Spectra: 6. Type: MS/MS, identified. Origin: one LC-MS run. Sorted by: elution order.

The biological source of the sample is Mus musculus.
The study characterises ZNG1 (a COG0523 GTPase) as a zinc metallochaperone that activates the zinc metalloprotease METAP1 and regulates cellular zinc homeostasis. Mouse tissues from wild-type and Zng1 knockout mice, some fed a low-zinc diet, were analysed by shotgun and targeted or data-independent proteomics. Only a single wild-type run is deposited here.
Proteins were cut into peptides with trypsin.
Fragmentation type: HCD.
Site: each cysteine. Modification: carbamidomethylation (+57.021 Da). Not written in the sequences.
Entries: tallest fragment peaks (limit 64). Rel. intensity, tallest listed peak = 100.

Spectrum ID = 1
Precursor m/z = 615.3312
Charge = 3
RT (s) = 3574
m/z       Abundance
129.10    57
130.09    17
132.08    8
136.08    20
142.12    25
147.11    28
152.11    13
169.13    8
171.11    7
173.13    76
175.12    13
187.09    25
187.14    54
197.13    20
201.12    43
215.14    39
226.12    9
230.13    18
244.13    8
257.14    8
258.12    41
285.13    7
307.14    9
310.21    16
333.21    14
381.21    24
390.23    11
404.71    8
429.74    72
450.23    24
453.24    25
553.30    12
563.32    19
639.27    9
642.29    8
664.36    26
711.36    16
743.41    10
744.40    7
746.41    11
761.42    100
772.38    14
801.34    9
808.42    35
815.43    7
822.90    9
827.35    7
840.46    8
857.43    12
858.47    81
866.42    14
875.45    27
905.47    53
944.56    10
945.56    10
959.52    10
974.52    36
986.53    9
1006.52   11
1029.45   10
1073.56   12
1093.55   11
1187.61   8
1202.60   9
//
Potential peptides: {"LTLADKENTPPTLSSTR": "high, 99%"}
Modified residues: none
Monoisotopic mass: 1842.9687 Da
Precursor error: +1.7 ppm
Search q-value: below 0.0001
Source protein: Ribonucleoside-diphosphate reductase subunit M2 (Rrm2, P11157)
Organism: Mus musculus
Neutral mass: 1842.972 Da
Order taken from the database: L1-T2, L3-K6, S14-T16
Peak assignments:
* 173.13 = int. LS-CO
* 175.12 = y1+
* 187.14 = a2+
* 197.13 = b2-H2O+
* 201.12 = int. LS
* 215.14 = b2+
* 244.13 = int. DK
* 310.21 = b3-H2O+
* 381.21 = y7++
* 429.74 = y8++
* 450.23 = y4+
* 563.32 = y5+
* 664.36 = y6+
* 761.42 = y7+
* 815.43 = y15++
* 840.46 = y8-H2O+
* 857.43 = y16-NH3++
* 858.47 = y8+
* 959.52 = y9+
* 986.53 = b9+
* 1073.56 = y10+
* 1202.60 = y11+

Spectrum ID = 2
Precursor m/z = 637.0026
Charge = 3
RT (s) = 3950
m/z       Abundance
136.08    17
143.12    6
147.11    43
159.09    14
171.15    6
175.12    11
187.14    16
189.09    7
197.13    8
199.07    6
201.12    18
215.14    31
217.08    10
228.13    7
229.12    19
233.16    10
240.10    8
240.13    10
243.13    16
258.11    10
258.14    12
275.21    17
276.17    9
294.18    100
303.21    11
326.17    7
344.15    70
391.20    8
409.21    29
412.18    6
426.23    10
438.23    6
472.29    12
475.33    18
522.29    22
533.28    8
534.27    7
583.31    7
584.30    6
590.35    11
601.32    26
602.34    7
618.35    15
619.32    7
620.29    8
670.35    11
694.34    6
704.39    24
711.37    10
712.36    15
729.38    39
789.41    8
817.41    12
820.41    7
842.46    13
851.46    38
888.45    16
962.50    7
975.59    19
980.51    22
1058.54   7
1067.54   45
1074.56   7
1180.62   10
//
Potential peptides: {"KETLEQLSEFNDSLKK": "high, 99%"}
Modified residues: none
Monoisotopic mass: 1907.9840 Da
Precursor error: +1.0 ppm
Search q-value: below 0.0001
Source protein: Protein LZIC (Lzic, Q8K3C3)
Organism: Mus musculus
Neutral mass: 1907.986 Da
Order taken from the database: K1-E2, T3-E5, S13-L14
Peak assignments:
* 147.11 = y1+
* 240.13 = b2-H2O+
* 258.14 = b2+
* 275.21 = y2+
* 426.23 = y7++
* 475.33 = y4+
* 534.27 = y9++
* 583.31 = b5-H2O+
* 590.35 = y5+
* 601.32 = b5+
* 704.39 = y6+
* 711.37 = b6-H2O+
* 712.36 = b6-NH3+
* 729.38 = b6+
* 842.46 = b7+
* 851.46 = y7+
* 962.50 = y8-H2O+
* 980.51 = y8+
* 1058.54 = b9+
* 1067.54 = y9+
* 1180.62 = y10+

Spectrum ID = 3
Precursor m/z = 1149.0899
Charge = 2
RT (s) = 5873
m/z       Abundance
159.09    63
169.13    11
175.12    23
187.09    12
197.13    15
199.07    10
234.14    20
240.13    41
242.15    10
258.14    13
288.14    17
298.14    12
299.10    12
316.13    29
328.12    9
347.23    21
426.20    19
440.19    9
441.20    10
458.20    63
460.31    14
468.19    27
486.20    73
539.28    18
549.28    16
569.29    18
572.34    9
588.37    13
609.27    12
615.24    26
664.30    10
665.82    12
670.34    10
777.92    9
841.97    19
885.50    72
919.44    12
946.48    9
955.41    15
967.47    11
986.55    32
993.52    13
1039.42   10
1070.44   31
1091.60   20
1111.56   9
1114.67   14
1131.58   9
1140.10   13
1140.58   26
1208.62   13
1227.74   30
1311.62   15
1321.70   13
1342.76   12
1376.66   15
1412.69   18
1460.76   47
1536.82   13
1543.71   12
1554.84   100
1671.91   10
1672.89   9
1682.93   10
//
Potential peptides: {"(-17.03)-QSTWEKPDDLKTPAEQLLSK": "high, 99%"}
Modified residues: cyclisation to pyroglutamate on the N-terminus
Monoisotopic mass: 2296.1587 Da
Precursor error: +2.9 ppm
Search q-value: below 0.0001
Source protein: Pre-mRNA-processing factor 40 homolog A (Prpf40a, Q9R1C7)
Organism: Mus musculus
Neutral mass: 2296.165 Da
Order taken from the database: Q1-S2, T3-W4, P7-D8, L10-K11, P13-E15, S19-K20
Peak assignments:
* 159.09 = imm(W)
* 199.07 = b2+
* 234.14 = y2+
* 240.13 = int. EK-H2O
* 242.15 = int. QL
* 258.14 = int. EK
* 288.14 = int. TW
* 298.14 = int. PAE
* 316.13 = int. WE
* 328.12 = int. PDD
* 347.23 = y3+
* 426.20 = int. PAEQ
* 441.20 = int. PDDL
* 458.20 = a4+
* 460.31 = y4+
* 468.19 = b4-H2O+
* 486.20 = b4+
* 539.28 = int. PAEQL
* 569.29 = int. PDDLK
* 588.37 = y5+
* 615.24 = b5+
* 670.34 = int. PDDLKT
* 777.92 = y14++
* 841.97 = y15++
* 885.50 = y8+
* 919.44 = b16++
* 955.41 = b8+
* 967.47 = b17-NH3++
* 986.55 = y9+
* 1070.44 = b9+
* 1140.58 = prec-NH3++
* 1227.74 = y11+
* 1311.62 = b11+
* 1342.76 = y12+
* 1536.82 = y14-H2O+
* 1554.84 = y14+
* 1682.93 = y15+

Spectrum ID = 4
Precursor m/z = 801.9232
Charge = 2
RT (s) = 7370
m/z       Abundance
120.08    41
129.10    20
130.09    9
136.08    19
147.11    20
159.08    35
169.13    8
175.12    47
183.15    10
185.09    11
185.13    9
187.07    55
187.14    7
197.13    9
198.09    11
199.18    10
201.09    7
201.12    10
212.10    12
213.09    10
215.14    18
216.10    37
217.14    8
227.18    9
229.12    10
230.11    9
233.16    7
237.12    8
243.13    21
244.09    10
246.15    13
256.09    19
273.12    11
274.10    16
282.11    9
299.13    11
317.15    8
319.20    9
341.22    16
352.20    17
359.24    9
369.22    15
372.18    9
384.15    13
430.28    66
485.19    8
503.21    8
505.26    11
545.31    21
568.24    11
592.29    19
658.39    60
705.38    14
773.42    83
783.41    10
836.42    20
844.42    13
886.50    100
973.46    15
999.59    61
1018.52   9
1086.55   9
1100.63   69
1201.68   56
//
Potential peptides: {"DASQTTLLDLDALAR": "high, 99%"}
Modified residues: none
Monoisotopic mass: 1601.8261 Da
Precursor error: +3.6 ppm
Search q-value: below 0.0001
Source protein: Ubiquitin carboxyl-terminal hydrolase 34 (Usp34, Q6ZQ93)
Organism: Mus musculus
Neutral mass: 1601.832 Da
Order taken from the database: D1-A2
Peak assignments:
* 159.08 = a2+
* 175.12 = y1+
* 185.13 = int. AL
* 187.07 = b2+
* 187.14 = int. TL-CO
* 197.13 = int. TL-H2O
* 198.09 = int. SQ-H2O
* 199.18 = int. LL-CO
* 212.10 = int. QT-H2O
* 215.14 = int. TL
* 216.10 = int. SQ
* 227.18 = int. LL
* 230.11 = int. QT
* 246.15 = y2+
* 256.09 = b3-H2O+
* 274.10 = b3+
* 299.13 = int. SQT-H2O
* 317.15 = int. SQT
* 359.24 = y3+
* 384.15 = b4-H2O+
* 430.28 = y4+
* 503.21 = b5+
* 545.31 = y5+
* 658.39 = y6+
* 773.42 = y7+
* 886.50 = y8+
* 999.59 = y9+
* 1100.63 = y10+
* 1201.68 = y11+
Another precursor seems to contribute: IEEFLEAMLCPPR, 2+, precursor 802.90. Ions: b2+ 243.13, y3+ 369.22, b3+ 372.18, y7+ 844.42, y8+ 973.46, y9+ 1086.55

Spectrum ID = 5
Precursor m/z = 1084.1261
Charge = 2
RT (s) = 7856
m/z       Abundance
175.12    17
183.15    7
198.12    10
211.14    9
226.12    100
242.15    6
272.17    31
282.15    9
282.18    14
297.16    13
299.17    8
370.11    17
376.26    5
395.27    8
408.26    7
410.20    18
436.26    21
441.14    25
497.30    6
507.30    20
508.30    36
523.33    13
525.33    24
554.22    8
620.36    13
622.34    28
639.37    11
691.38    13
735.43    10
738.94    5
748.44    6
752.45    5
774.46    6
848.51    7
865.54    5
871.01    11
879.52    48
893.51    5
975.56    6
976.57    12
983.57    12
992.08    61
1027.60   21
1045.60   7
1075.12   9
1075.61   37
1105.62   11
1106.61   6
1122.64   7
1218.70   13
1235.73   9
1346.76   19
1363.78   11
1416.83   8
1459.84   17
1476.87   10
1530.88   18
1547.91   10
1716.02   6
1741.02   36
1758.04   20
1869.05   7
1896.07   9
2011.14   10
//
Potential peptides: {"(+42.01)-AAPQPLALQLEQLLNPRPR": "high, 99%"}
Modified residues: acetylation on the N-terminus
Monoisotopic mass: 2166.2273 Da
Precursor error: +4.8 ppm
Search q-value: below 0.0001
Source protein: Protein AATF (Aatf, Q9JKX4)
Organism: Mus musculus
Neutral mass: 2166.238 Da
Order taken from the database: P5-L6, E11-Q12, P16-R17
Peak assignments:
* 175.12 = y1+
* 183.15 = int. PL-CO
* 198.12 = int. PQ-CO
* 211.14 = int. PL
* 226.12 = int. PQ
* 242.15 = int. LQ
* 272.17 = y2+
* 282.15 = b3+
* 282.18 = int. PLA
* 297.16 = int. APQ
* 395.27 = int. PLAL
* 410.20 = b4+
* 436.26 = int. PQPL
* 508.30 = y4-NH3+
* 523.33 = int. PLALQ
* 525.33 = y4+
* 622.34 = y5-NH3+
* 639.37 = y5+
* 691.38 = b7+
* 735.43 = y6-NH3+
* 738.94 = y12++
* 752.45 = y6+
* 774.46 = y13++
* 848.51 = y7-NH3+
* 865.54 = y7+
* 871.01 = y15-NH3++
* 879.52 = y15++
* 976.57 = y8-NH3+
* 983.57 = y17-NH3++
* 992.08 = y17++
* 1027.60 = y18++
* 1045.60 = b10+
* 1075.12 = prec-H2O++
* 1075.61 = prec-NH3++
* 1105.62 = y9-NH3+
* 1122.64 = y9+
* 1218.70 = y10-NH3+
* 1235.73 = y10+
* 1346.76 = y11-NH3+
* 1363.78 = y11+
* 1459.84 = y12-NH3+
* 1476.87 = y12+
* 1530.88 = y13-NH3+
* 1547.91 = y13+
* 1741.02 = y15-NH3+
* 1758.04 = y15+
* 1896.07 = b17+

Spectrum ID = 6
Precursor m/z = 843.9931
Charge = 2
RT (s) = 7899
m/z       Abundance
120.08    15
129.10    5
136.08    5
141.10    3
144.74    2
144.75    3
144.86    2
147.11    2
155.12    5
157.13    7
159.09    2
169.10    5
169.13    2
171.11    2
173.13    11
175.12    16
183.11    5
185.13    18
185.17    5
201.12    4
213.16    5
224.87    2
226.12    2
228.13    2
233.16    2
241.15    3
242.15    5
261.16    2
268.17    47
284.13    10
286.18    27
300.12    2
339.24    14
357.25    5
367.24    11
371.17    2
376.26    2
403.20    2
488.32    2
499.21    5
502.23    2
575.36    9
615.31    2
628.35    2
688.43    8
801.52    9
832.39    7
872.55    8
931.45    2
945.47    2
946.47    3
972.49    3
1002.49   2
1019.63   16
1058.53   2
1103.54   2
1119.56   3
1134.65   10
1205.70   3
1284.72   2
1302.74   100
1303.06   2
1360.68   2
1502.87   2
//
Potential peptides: {"LATVPADFALLSSLLR": "high, 99%"}
Modified residues: none
Monoisotopic mass: 1685.9716 Da
Precursor error: +0.0 ppm
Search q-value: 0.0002
Source protein: Leucine-rich repeat-containing protein 40 (Lrrc40, Q9CRC8)
Organism: Mus musculus
Neutral mass: 1685.972 Da
Order taken from the database: L1-A2, S13-L15
Peak assignments:
* 120.08 = imm(F)
* 141.10 = int. PA-CO
* 157.13 = a2+
* 169.10 = int. PA
* 173.13 = int. TV-CO
* 175.12 = y1+
* 183.11 = int. TV-H2O
* 185.13 = b2+
* 201.12 = int. TV
* 268.17 = b3-H2O+
* 284.13 = int. PAD
* 286.18 = b3+
* 367.24 = b4-H2O+
* 488.32 = y4+
* 502.23 = int. PADFA
* 575.36 = y5+
* 615.31 = int. PADFAL
* 688.43 = y6+
* 801.52 = y7+
* 872.55 = y8+
* 1019.63 = y9+
* 1134.65 = y10+
* 1205.70 = y11+
* 1284.72 = y12-H2O+
* 1302.74 = y12+
* 1502.87 = y14+